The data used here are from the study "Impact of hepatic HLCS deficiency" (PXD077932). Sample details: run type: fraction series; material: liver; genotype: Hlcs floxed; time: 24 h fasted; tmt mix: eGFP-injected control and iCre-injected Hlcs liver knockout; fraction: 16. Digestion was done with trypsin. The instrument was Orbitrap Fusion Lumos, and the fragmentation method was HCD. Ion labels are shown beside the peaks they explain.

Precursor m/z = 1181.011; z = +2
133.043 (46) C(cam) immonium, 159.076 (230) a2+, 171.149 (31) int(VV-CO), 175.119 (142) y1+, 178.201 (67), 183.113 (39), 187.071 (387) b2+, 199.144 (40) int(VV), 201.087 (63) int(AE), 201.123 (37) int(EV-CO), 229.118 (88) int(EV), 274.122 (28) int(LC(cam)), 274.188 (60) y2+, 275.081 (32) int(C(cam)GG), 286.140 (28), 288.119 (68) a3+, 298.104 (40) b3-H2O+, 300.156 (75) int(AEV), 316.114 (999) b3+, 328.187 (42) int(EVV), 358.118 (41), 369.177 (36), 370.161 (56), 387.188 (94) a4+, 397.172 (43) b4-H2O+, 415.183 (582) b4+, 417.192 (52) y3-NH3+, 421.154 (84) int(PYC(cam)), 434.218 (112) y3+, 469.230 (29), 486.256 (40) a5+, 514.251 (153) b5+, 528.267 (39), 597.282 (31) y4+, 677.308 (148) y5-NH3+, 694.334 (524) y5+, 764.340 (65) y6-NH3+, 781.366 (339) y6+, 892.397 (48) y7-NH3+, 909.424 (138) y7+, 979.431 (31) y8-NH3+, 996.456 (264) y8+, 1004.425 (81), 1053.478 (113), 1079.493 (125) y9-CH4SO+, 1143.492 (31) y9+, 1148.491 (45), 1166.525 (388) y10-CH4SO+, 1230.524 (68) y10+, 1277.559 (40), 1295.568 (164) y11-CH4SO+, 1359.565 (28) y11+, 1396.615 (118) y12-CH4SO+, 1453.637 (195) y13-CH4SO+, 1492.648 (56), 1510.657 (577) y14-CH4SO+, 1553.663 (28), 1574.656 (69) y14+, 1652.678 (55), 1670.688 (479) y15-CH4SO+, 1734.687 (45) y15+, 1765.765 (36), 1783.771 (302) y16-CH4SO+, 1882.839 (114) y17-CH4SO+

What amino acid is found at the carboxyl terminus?
That is arginine (R).

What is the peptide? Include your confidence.
DAEVVLC(cam)GGTESM(ox)SQSPYC(cam)VR
Conf.: almost certain, 99%

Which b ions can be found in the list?
b2, b3, b4 and b5.